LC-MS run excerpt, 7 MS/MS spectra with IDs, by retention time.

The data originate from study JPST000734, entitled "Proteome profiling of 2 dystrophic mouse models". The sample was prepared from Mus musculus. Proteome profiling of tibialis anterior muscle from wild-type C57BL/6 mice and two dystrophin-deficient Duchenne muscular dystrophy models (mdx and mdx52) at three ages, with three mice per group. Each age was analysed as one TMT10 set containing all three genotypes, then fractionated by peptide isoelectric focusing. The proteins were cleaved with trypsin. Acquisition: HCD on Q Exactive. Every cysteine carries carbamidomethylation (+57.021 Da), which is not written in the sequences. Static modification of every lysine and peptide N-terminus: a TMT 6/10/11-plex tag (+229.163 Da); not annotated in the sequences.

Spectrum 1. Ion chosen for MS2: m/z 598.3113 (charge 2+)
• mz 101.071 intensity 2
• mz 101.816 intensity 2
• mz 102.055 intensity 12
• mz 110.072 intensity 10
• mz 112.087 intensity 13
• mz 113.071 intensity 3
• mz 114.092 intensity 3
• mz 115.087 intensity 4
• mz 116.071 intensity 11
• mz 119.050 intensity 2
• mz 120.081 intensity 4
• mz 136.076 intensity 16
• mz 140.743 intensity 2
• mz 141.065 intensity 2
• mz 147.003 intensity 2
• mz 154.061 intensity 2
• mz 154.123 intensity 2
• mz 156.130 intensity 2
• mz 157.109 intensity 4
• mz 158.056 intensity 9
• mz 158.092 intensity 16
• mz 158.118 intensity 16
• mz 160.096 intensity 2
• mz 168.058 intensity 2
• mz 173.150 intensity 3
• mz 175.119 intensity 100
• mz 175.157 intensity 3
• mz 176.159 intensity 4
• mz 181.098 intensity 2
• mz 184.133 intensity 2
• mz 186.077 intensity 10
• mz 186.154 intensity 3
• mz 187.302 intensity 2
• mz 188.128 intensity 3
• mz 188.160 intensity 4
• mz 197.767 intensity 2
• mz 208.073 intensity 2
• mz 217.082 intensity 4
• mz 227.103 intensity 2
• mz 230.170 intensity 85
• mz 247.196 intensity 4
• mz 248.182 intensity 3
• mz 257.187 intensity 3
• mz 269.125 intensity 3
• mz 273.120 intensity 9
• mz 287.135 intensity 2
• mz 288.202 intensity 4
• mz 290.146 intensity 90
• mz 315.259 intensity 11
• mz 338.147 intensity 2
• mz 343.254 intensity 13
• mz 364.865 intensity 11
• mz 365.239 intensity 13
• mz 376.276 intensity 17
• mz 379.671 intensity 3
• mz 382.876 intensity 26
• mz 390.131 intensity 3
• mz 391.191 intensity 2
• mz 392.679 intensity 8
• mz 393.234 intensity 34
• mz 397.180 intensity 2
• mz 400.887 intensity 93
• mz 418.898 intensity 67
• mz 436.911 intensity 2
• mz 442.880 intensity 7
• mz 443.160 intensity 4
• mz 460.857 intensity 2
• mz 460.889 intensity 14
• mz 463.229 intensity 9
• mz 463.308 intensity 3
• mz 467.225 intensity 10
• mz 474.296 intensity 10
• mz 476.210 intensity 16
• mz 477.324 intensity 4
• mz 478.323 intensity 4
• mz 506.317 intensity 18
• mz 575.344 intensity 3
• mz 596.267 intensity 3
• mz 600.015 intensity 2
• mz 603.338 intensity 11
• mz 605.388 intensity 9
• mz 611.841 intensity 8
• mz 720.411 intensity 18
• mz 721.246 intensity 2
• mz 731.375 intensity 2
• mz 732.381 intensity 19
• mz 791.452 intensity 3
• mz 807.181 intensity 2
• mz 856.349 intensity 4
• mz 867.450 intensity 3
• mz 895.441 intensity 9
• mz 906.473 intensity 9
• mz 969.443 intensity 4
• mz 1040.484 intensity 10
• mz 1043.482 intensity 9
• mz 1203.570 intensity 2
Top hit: YIVDADDR
Est. probability: 0.99
Mods: only the fixed ones | Calculated mass: 1194.6084 Da | Explained intensity: 44% | Residues the ladder does not order: none
Assignments:
immonium R-NH3	112.087
immonium Y	136.076
y1-H2O	157.109
y1-NH3	158.092
y1	175.119
cleaved tag	230.170
y2-NH3	273.120
y2	290.146
a1	365.239
b1	393.234
y4	476.210
a2	478.323
b2	506.317
b3	605.388
b4	720.411
b5	791.452
b6	906.473

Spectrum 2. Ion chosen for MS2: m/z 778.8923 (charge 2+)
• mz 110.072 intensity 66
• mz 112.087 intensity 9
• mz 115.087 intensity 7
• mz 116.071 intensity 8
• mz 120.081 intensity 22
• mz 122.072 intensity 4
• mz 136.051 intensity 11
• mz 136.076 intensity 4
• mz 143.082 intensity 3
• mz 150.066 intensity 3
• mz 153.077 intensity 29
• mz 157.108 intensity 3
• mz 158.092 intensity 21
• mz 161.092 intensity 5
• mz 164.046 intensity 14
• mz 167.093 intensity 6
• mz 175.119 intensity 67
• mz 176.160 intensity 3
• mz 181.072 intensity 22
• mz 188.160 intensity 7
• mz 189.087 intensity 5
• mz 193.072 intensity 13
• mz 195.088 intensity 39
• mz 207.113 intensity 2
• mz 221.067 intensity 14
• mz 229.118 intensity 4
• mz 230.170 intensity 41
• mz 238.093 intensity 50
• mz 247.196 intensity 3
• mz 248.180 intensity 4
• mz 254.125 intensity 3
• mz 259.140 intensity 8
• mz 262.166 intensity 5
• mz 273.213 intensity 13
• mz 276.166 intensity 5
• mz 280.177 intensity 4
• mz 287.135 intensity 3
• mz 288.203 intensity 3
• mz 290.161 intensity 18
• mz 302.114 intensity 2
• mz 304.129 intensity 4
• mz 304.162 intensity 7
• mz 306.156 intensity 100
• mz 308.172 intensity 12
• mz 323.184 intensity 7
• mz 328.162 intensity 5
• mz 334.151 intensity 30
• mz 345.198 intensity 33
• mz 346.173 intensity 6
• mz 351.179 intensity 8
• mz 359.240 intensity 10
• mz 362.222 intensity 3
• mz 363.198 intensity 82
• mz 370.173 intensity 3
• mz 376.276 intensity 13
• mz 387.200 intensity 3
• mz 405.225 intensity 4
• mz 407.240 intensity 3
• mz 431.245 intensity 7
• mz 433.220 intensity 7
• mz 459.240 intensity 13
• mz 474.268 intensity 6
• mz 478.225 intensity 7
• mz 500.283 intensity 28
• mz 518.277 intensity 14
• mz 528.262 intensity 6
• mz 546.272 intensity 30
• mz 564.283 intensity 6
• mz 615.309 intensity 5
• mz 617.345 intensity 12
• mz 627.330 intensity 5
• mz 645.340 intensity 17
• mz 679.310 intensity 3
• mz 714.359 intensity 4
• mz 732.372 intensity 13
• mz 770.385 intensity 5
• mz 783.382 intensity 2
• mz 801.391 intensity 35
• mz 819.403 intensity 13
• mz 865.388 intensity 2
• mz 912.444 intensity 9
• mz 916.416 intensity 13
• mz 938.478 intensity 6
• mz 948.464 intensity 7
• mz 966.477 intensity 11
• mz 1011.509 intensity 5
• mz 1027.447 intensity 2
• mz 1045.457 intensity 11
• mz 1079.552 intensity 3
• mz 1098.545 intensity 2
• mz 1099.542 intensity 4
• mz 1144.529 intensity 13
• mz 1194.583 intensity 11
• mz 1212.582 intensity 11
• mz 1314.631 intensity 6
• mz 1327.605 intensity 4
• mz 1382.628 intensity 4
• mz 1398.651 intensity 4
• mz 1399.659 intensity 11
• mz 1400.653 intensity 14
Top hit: DNSVSSFLDSTR
Est. probability: 0.99
Mods: only the fixed ones | Calculated mass: 1555.7681 Da | Explained intensity: 42% | Residues the ladder does not order: none
Assignments:
immonium R-NH3	112.087
immonium F	120.081
y1-H2O	157.108
y1-NH3	158.092
y1	175.119
cleaved tag	230.170
y2-NH3	259.140
y2	276.166
b1	345.198
y3-NH3	346.173
y3	363.198
a2	431.245
b2	459.240
y4	478.225
a3	518.277
b3-H2O	528.262
b3	546.272
a4	617.345
b4-H2O	627.330
b4	645.340
b5-H2O	714.359
b5	732.372
precursor-NH3++	770.385
b6-H2O	801.391
b6	819.403
y8	912.444
a7	938.478
b7-H2O	948.464
b7	966.477
y9	1011.509
b8	1079.552
y10	1098.545
b9	1194.583
y11	1212.582

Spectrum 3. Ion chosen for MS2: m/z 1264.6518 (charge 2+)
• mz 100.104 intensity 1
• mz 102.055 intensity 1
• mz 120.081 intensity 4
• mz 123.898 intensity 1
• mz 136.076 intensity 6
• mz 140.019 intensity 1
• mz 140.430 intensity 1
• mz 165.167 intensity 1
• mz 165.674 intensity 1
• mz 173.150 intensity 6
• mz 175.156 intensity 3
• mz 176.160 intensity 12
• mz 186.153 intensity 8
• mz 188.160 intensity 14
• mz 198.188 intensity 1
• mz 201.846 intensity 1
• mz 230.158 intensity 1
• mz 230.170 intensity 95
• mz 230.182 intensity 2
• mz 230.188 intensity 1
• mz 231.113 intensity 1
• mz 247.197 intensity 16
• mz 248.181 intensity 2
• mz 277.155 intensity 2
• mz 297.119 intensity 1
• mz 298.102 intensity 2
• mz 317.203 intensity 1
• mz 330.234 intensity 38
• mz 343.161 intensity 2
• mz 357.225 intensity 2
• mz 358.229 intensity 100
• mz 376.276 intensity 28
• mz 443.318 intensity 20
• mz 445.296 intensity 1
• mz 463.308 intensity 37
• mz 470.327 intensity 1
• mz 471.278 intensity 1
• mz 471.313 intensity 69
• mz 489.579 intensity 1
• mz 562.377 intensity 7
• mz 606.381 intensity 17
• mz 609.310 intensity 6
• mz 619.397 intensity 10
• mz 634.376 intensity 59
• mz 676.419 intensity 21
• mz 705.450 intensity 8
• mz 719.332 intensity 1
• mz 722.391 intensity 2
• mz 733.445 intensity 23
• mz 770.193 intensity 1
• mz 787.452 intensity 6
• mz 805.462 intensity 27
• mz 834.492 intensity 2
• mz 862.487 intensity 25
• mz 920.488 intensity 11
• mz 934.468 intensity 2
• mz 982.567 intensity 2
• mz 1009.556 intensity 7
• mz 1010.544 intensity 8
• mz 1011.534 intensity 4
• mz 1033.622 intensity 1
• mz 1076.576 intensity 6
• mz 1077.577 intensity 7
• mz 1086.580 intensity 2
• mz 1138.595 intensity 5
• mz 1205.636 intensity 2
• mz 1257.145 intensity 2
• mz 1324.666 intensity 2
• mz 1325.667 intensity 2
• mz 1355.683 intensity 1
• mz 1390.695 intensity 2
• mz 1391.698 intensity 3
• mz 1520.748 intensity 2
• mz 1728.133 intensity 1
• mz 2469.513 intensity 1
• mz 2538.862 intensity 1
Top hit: QLYVEFEGEQGVDEGGVSK
Est. probability: 0.99
Mods: only the fixed ones | Calculated mass: 2527.2848 Da | Explained intensity: 84% | Residues the ladder does not order: G8-E9, G11-V12
Assignments:
immonium E	102.055
immonium F	120.081
immonium Y	136.076
cleaved tag	230.170
int LY	277.155
a1	330.234
int EGGV	343.161
b1	358.229
y1	376.276
a2	443.318
y2-H2O	445.296
y2	463.308
b2	471.313
y3	562.377
a3	606.381
y4	619.397
b3	634.376
y5	676.419
a4	705.450
b4	733.445
y6-H2O	787.452
y6	805.462
a5	834.492
b5	862.487
y7	920.488
b6	1009.556
y9	1076.576
y9 M+1	1077.577
b7	1138.595
b9	1324.666
b9 M+1	1325.667
y12	1390.695
y12 M+1	1391.698

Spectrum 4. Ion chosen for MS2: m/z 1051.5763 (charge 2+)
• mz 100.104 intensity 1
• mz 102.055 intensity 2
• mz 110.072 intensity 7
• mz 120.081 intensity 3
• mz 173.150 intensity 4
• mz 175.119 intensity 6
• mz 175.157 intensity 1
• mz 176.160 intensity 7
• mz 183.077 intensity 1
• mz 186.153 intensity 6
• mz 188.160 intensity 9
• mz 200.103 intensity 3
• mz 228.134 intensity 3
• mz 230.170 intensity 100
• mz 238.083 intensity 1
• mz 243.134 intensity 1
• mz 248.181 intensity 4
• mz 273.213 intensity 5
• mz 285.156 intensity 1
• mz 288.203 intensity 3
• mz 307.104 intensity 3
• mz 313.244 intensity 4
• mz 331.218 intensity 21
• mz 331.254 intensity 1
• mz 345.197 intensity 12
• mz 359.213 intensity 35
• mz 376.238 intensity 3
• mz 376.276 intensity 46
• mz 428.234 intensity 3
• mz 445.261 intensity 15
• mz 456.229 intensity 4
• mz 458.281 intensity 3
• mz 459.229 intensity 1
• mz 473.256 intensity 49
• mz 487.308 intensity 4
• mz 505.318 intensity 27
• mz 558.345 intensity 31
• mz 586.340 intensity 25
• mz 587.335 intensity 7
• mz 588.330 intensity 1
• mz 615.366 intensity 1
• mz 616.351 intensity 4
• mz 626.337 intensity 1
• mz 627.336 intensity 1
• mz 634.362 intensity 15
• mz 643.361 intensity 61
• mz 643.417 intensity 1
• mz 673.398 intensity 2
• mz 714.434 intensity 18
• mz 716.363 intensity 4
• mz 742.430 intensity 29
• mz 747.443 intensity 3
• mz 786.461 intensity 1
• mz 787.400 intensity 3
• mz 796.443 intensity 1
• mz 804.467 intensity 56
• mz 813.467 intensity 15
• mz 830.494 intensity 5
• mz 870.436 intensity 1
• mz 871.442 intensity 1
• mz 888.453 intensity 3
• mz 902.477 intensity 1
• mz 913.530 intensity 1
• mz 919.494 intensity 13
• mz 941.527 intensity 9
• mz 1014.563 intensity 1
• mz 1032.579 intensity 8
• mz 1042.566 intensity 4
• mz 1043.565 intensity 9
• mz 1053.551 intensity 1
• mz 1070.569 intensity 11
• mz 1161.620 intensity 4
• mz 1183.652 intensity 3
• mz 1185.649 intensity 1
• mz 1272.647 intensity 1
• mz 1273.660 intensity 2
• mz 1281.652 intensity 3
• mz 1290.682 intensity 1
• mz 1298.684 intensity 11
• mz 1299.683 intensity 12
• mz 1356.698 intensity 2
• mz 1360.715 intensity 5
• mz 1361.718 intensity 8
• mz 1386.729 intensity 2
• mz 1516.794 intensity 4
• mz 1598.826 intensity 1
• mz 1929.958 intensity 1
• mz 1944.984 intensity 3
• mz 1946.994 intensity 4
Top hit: ENLGVAQEIDGLEEK
Est. probability: 0.99
Mods: only the fixed ones | Calculated mass: 2101.1309 Da | Explained intensity: 82% | Residues the ladder does not order: none
Assignments:
immonium E	102.055
int AQ	200.103
int NL	228.134
cleaved tag	230.170
int EI	243.134
int NLG	285.156
a1	331.218
b1	359.213
y1	376.276
a2	445.261
b2-NH3	456.229
b2	473.256
y2-H2O	487.308
y2	505.318
a3	558.345
b3	586.340
a4	615.366
y3-H2O	616.351
b4-NH3	626.337
y3	634.362
b4	643.361
a5	714.434
b5	742.430
y4	747.443
y5-H2O	786.461
b6-NH3	796.443
y5	804.467
b6	813.467
a7	913.530
y6	919.494
b7	941.527
y7-H2O	1014.563
y7	1032.579
precursor-H2O++	1042.566
b8-NH3	1053.551
b8	1070.569
y8	1161.620
b9	1183.652
y9-NH3	1272.647
b10-NH3	1281.652
b10	1298.684
b10 M+1	1299.683
y10	1360.715
y10 M+1	1361.718
y12	1516.794

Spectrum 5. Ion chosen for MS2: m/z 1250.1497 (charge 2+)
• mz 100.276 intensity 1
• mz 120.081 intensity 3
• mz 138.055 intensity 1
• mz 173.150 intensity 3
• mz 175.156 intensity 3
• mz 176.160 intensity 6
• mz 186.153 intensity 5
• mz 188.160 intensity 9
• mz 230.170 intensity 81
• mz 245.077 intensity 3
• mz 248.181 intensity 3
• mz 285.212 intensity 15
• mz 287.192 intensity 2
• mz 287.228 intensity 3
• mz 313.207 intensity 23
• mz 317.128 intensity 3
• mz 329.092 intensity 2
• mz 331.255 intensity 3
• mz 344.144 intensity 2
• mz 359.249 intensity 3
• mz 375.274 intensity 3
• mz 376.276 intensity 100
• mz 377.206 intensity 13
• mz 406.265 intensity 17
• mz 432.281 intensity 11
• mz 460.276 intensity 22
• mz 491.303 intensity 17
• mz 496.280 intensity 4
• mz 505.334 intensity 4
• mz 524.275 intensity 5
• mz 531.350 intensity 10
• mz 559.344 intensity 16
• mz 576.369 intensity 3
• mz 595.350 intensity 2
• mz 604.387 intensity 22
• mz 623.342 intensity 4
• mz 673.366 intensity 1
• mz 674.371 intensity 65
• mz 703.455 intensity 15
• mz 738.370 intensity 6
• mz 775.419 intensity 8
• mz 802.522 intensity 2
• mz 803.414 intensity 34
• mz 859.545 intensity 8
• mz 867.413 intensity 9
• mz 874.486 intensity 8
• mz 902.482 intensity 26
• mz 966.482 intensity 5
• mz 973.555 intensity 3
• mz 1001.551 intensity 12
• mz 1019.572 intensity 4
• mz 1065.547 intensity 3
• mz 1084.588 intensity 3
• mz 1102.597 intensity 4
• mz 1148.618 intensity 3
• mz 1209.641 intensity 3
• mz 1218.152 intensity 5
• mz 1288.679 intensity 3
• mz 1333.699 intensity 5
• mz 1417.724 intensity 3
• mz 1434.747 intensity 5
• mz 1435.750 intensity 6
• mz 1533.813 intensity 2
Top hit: M[Oxidation]FVDEVVTGQECGVVLDK
Est. probability: 0.99
Mods: oxidation on M1 | Calculated mass: 2498.2802 Da | Explained intensity: 77% | Residues the ladder does not order: G9-Q10
Assignments:
immonium F	120.081
cleaved tag	230.170
int CGV	317.128
int VDE	344.144
y1-NH3	359.249
y1	376.276
b1	377.206
b2-CH4SO	460.276
y2	491.303
a2	496.280
b2	524.275
b3-CH4SO	559.344
a3	595.350
y3	604.387
b3	623.342
b4-CH4SO	674.371
y4	703.455
b4	738.370
y5	802.522
b5-CH4SO	803.414
y6	859.545
b5	867.413
b6-CH4SO	902.482
b6	966.482
b7-CH4SO	1001.551
y7	1019.572
b7	1065.547
b8-CH4SO	1102.597
y8	1148.618
precursor-CH4SO++	1218.152
y10	1333.699
y11-NH3	1417.724
y11	1434.747
y11 M+1	1435.750
y12	1533.813

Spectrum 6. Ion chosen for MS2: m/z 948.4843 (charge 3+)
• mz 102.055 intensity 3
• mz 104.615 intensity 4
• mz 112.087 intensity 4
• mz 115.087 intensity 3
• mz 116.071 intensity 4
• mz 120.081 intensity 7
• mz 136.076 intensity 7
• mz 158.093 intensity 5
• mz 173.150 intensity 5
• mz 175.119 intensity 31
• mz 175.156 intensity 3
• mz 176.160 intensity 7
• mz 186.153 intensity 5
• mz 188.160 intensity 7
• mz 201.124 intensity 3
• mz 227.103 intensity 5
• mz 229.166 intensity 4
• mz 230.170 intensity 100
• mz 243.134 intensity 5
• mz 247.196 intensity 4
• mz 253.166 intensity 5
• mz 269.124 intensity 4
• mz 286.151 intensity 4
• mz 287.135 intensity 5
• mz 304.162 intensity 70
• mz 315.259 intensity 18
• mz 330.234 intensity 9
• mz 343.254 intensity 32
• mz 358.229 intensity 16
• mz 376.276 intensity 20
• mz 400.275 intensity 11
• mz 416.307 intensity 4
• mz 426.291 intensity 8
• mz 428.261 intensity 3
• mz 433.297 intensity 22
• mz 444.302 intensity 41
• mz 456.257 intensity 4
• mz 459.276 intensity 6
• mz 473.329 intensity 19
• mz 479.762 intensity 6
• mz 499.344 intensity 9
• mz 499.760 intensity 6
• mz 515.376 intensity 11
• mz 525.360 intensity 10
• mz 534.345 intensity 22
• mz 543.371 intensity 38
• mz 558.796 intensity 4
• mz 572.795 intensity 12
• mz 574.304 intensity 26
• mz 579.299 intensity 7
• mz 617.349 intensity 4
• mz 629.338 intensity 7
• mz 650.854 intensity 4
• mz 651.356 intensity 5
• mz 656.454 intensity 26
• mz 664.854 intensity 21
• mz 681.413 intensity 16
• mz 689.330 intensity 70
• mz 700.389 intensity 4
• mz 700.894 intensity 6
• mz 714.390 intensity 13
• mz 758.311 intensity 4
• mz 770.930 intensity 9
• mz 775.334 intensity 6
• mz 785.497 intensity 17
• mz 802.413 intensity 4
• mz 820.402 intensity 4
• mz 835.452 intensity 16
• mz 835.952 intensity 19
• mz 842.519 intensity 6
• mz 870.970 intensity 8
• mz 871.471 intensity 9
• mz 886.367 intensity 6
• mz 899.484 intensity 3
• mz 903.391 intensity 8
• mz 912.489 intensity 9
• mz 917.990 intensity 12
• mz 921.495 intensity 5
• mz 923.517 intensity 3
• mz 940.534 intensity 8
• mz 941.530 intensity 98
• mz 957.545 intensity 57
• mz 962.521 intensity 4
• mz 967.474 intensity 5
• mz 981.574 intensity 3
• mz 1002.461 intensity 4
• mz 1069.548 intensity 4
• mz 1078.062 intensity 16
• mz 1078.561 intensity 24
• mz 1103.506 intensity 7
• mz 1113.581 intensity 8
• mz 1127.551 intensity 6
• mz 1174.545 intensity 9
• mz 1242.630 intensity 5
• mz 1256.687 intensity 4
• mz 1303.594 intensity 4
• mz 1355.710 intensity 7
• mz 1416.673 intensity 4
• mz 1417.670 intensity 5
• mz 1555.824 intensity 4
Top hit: QTDDLRGEIAVLEATVQNNQDER
Est. probability: 0.99
Mods: only the fixed ones | Calculated mass: 2842.4260 Da | Explained intensity: 47% | Residues the ladder does not order: G7-E8, N18-D21
Assignments:
immonium E	102.055
immonium R-NH3	112.087
y1-NH3	158.093
y1	175.119
cleaved tag	230.170
y2-H2O	286.151
y2-NH3	287.135
y2	304.162
a1	330.234
b1	358.229
int LRGE	456.257
b2	459.276
b6++	479.762
b7-NH3++	499.760
b8++	572.795
b3	574.304
b9++	629.338
b10++	664.854
b4	689.330
b11++	714.390
y6-NH3	758.311
b12++	770.930
y6	775.334
b5	802.413
b13++	835.452
b13++ M+1	835.952
b14++	870.970
b14++ M+1	871.471
y7-NH3	886.367
y7	903.391
b15-H2O++	912.489
b15++	921.495
b16-NH3++	962.521
y8	1002.461
y19-NH3++	1069.548
y19++	1078.062
y19++ M+1	1078.561
y9	1103.506
b8-NH3	1127.551
y10	1174.545
y11	1303.594
y12	1416.673
y12 M+1	1417.670

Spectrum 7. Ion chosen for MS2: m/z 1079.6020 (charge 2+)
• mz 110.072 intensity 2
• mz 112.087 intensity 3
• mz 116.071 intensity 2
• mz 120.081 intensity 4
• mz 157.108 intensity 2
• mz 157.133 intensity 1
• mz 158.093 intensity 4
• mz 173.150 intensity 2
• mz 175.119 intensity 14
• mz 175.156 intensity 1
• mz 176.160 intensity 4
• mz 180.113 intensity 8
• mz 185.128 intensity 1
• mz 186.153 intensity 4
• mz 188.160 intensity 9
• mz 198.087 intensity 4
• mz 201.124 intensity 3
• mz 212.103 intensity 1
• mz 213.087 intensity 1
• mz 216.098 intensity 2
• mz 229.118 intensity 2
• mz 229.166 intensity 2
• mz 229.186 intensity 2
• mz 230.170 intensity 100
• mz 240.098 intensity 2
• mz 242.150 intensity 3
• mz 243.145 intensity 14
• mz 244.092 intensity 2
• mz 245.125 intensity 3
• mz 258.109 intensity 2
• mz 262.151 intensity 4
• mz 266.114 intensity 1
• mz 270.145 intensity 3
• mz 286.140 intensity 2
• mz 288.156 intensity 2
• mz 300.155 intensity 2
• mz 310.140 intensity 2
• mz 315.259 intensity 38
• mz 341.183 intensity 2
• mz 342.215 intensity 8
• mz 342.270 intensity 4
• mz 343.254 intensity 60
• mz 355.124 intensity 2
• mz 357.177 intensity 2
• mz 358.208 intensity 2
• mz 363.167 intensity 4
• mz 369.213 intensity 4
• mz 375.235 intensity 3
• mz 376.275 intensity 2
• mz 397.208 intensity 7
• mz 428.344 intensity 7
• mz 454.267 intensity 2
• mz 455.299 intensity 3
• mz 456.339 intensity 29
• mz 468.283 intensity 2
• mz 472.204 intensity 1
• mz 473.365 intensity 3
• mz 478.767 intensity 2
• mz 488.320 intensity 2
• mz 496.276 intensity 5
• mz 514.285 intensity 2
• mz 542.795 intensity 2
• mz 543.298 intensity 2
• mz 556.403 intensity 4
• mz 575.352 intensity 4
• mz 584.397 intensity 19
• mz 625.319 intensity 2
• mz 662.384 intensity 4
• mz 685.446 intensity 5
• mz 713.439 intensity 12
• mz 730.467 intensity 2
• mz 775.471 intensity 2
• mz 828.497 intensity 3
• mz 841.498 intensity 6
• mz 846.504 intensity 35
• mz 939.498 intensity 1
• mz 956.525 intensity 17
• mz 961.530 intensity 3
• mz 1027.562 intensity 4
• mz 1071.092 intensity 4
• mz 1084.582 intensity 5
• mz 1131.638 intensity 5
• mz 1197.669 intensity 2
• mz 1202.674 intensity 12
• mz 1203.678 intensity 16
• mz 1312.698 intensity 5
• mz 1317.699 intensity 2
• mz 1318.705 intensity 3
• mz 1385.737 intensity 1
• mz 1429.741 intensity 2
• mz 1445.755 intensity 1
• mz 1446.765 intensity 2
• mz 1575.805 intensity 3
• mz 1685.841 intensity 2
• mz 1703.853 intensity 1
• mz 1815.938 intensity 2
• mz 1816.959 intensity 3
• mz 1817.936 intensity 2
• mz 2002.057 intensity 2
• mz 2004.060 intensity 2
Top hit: IIQEQDAGLDALSSIISR
Est. probability: 0.99
Mods: only the fixed ones | Calculated mass: 2157.1844 Da | Explained intensity: 77% | Residues the ladder does not order: none
Assignments:
immonium R-NH3	112.087
y1-H2O	157.108
int AL-CO	157.133
y1-NH3	158.093
y1	175.119
int AL	185.128
int LS	201.124
int QD-CO	216.098
int LD	229.118
cleaved tag	230.170
int QE-H2O	240.098
int IQ	242.150
int QD	244.092
y2-NH3	245.125
int QE	258.109
y2	262.151
int LSS-H2O	270.145
int GLD	286.140
int LSS	288.156
int LDA	300.155
a1	315.259
b1	343.254
int DAGL	357.177
y3-NH3	358.208
y3	375.235
a2	428.344
b2	456.339
y4	488.320
a3	556.403
y5	575.352
b3	584.397
y6	662.384
a4	685.446
b4	713.439
y7	775.471
y8-H2O	828.497
b5	841.498
y8	846.504
b6-NH3	939.498
b6	956.525
y9	961.530
b7	1027.562
precursor-NH3++	1071.092
b8	1084.582
y11	1131.638
b9	1197.669
y12	1202.674
y12 M+1	1203.678
b10	1312.698
y13	1317.699
y13 M+1	1318.705
y14	1445.755
y14 M+1	1446.765
y16-NH3	1685.841
y17	1815.938